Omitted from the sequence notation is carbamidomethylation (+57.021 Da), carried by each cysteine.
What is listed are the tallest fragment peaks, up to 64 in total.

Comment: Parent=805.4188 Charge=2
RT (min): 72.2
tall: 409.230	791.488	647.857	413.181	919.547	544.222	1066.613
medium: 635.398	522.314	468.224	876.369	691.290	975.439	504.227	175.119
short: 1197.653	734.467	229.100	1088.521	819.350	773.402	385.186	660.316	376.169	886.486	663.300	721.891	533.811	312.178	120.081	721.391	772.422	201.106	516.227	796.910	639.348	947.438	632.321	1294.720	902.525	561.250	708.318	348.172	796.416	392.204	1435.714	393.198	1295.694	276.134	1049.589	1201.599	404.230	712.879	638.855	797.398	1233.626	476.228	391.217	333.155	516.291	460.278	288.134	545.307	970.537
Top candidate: [-17.0265]-QGFPMFQGVLLPHR
Conf.: 99%
Explained intensity: 91%
Backbone bonds with an ion: 12 of 13
Observed mass: 1608.823 Da
Residues the ladder does not order: Q1-G2
Fragment matches: imm. F (120.081), y1 (175.119), int PM-CO (201.106), int PM (229.100), int FQ (276.134), a3 (288.134), y2 (312.178), int FQG (333.155), int FPM (376.169), a4 (385.186), y3-H2O (391.217), y3-NH3 (392.204), y3 (409.230), b4 (413.181), y8++ (460.278), int PMFQ (504.227), a5 (516.227), y4 (522.314), y9++ (533.811), b5 (544.222), int PMFQG (561.250), y5 (635.398), y11-NH3++ (639.348), y11++ (647.857), int PMFQGV (660.316), a6 (663.300), b6 (691.290), y12-NH3++ (712.879), y12++ (721.391), y12++ isotope (721.891), y6 (734.467), y7 (791.488), precursor-H2O++ (796.416), precursor-NH3++ (796.910), b7 (819.350), b8 (876.369), y8-NH3 (902.525), y8 (919.547), a9 (947.438), b9 (975.439), y9-NH3 (1049.589), y9 (1066.613), b10 (1088.521), y10 (1197.653), b11 (1201.599), b13 (1435.714)

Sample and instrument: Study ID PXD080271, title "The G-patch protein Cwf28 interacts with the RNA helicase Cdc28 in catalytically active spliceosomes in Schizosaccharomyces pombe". Sample organism: Schizosaccharomyces pombe. Digestion protease: trypsin. Peptides were fragmented with HCD and the spectra were recorded on LTQ Orbitrap Elite.